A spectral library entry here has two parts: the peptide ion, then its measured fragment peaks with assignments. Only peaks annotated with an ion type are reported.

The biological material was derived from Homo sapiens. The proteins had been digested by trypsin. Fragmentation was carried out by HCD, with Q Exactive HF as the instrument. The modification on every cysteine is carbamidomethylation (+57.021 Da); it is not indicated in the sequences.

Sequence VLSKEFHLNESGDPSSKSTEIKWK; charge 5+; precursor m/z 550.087
198.123	6	int. SK-H2O
213.159	15	b2
216.134	13	int. SK
287.689	11	y4++
333.191	17	y2
430.907	100	y11+++
461.286	6	y3
510.289	6	y8++
534.801	18	b9++
553.812	13	y9++
574.375	7	y4
588.318	5	y10-H2O++
597.329	24	y10++
599.320	10	b10++
634.317	10	b11-NH3++
645.857	35	y11++
662.331	7	b12-H2O++
671.336	8	b12++
719.846	5	b13-H2O++
720.348	9	b13-NH3++
728.855	43	b13++
775.397	7	y14++
841.447	5	b7
891.491	17	y7
P(correct): 99%

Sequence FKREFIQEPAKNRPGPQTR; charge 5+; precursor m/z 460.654
175.119	12	y1
242.151	7	int. IQ
258.109	7	int. QE
402.227	7	b6-H2O++
406.231	6	y7++
407.899	71	y11+++
411.236	11	b6++
454.739	6	y8-NH3++
455.242	6	y8-NH3++ iso1
457.053	14	precursor-H2O^5
457.251	30	precursor-NH3^5
457.450	21	precursor-NH3^5 iso1
457.654	17	precursor-NH3^5 iso2
463.252	37	y8++
466.753	9	b7-NH3++
475.267	16	b7++
493.603	10	y13+++
501.276	8	y4
518.792	7	y9-NH3++
527.300	67	y9++
530.781	7	b8-H2O++
539.786	30	b8++
543.300	6	b4-H2O
561.316	6	b4
562.819	51	y10++
602.833	8	y11-NH3++
611.345	100	y11++
655.349	12	y6
675.866	14	y12++
708.386	9	b5
739.898	9	y13++
821.462	11	b6
P(correct): 99%